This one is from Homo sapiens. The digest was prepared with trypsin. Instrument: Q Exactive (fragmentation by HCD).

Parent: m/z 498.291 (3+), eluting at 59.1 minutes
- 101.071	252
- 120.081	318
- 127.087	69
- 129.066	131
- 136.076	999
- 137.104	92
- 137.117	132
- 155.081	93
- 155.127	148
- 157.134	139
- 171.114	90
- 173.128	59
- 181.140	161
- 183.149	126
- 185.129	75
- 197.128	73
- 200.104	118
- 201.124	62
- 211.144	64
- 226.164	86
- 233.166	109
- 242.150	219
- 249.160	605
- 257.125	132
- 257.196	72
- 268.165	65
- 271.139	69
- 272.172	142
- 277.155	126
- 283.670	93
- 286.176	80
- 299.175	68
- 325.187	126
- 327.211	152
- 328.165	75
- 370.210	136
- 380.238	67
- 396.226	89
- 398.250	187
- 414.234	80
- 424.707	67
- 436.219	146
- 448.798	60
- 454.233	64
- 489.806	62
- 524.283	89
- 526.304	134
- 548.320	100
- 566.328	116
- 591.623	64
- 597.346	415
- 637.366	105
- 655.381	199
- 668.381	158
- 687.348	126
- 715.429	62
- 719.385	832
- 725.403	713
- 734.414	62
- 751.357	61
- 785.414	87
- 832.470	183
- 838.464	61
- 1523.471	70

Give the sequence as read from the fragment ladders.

The precursor m/z of 498.291 at charge 3+ translates to a neutral mass of 1491.851 Da.

y series, reading in from the C-terminus, initial value water plus a proton (19.018):
y1 155.127: +136.109 = K(+8.01)
y2 226.164: +71.037 = A
y3 327.211: +101.047 = T
y4 398.250: +71.039 = A
y5 526.304: +128.054 = Q
y6 597.346: +71.042 = A
y7 668.381: +71.035 = A
y8 725.403: +57.022 = G
MH+ minus the last y ion: 767.46 = residues left unassigned

We read the b series from the N-terminus, starting from a proton (1.007):
b2 242.150: +241.143 = perhaps L/I + Q (order unknown)
b3 370.210: +128.060 = Q
b? 655.381: +285.171 = residues left unassigned

The complement of y 725.403 lies 113.08 from b 655.381: L/I

What the steps support is <241.143>Q<285.171>LGAAQATAK(+8.01); they leave the rest open. I and L are not distinguished.

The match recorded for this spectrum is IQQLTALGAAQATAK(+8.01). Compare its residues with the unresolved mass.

241.143: IQ, 241.143 by calculation
285.171: LTA, 285.169 by calculation
Its calculated mass is 1491.850 Da, and the precursor gives 1491.851.

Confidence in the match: confident
Ion assignments: 725.40 -> y8, 597.35 -> y6, 101.07 -> imm(Q), 242.15 -> b2, 655.38 -> b6, 398.25 -> y4, 668.38 -> y7, 327.21 -> y3, 155.13 -> y1, 370.21 -> b3, 526.30 -> y5, 137.12 -> y1-H2O, 200.10 -> int(GAA), 566.33 -> b5-H2O, 637.37 -> b6-H2O, 226.16 -> y2, 414.23 -> int(QLTA), 286.18 -> int(LTA), 271.14 -> int(AAQ), 299.18 -> y6 2+, 380.24 -> y4-H2O, 268.17 -> int(LTA-H2O)